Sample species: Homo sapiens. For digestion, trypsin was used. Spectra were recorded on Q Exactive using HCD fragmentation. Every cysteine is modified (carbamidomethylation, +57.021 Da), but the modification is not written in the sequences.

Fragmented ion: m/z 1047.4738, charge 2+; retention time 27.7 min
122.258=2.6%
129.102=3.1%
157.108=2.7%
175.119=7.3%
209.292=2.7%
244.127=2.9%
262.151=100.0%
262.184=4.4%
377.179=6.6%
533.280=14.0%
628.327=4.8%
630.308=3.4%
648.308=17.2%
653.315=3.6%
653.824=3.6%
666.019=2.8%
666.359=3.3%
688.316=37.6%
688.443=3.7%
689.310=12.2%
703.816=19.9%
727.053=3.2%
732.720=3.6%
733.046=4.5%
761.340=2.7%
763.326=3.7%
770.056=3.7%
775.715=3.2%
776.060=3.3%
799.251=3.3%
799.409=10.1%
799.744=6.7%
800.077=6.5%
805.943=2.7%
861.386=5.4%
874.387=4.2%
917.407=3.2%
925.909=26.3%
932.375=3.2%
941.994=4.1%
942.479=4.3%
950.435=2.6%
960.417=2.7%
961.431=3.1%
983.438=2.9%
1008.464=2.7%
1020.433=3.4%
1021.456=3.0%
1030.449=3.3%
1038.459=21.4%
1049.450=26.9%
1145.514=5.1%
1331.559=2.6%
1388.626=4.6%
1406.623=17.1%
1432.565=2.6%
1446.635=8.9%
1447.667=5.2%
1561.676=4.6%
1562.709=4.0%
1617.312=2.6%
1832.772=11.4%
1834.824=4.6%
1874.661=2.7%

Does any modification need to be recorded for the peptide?
The answer is no.

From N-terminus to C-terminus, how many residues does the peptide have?
The peptide is 18 residues long.

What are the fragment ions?
ion	m/z
y_2	262.151
b_6	688.316
y_16 2+	925.909
precursor-H2O 2+	1038.459
y_12 2+	703.816
y_5	648.308
y_12	1406.623
y_4	533.280
b_16	1832.772
b_13	1446.635
y_1	175.119
y_3	377.179
y_15 2+	861.386
b_14	1561.676
y_12-H2O	1388.626
b_7	874.387
y_6	763.326
y_9	1020.433
y_8-NH3	932.375
y_16-NH3 2+	917.407
b_8	961.431
b_2	244.127
y_17 2+	983.438
y_13 2+	761.340
b_17 2+	960.417
y_1-H2O	157.108

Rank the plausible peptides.
KDELSDWSLAGEDDRDSR
P(correct): 0.99